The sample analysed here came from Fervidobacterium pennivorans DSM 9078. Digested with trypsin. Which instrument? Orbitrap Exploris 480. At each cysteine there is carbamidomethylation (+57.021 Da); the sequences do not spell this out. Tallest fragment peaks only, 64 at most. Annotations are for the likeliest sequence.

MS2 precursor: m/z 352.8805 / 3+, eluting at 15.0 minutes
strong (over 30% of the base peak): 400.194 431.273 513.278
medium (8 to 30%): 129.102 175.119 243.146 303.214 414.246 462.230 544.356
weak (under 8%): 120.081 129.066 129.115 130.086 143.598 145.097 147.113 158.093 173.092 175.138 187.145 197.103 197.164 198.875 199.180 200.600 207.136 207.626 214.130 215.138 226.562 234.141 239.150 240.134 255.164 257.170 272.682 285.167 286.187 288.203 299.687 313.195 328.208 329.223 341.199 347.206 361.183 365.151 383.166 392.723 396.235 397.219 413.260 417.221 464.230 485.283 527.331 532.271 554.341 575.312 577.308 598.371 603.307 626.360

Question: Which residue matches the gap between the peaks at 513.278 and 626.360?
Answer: The gap comes to 113.082. The residue that fits is leucine or isoleucine (L/I), residue mass 113.084.

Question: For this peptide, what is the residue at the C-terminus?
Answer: R (arginine).

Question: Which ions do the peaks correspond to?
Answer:
175.119	y1+ +R
303.214	y2+ +K
431.273	y3+ +Q
544.356	y4+ +I
272.682	y4++
329.223	y5++ +I
214.130	b2+ +GR
285.167	b3+ +A
400.194	b4+ +D
200.600	b4++
513.278	b5+ +I
626.360	b6+ +I
158.093	y1-NH3+
286.187	y2-NH3+
143.598	y2-NH3++
413.260	y3-H2O+
414.246	y3-NH3+
207.626	y3-NH3++
527.331	y4-NH3+
197.103	b2-NH3+
383.166	b4-NH3+
257.170	a3+
485.283	a5+
347.206	prec-NH3+++
129.115	imm. R

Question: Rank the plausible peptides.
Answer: GRADIIQKR (confident, 99%)

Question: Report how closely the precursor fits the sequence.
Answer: The error is -0.3 ppm, given a calculated m/z of 352.8806.

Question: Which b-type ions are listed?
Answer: b2, b3, b4, b5 and b6.

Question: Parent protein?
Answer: Large ribosomal subunit protein uL22 (rplV, H9UD92), residues 119 to 127.

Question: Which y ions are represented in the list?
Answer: y1, y2, y3, y4 and y5.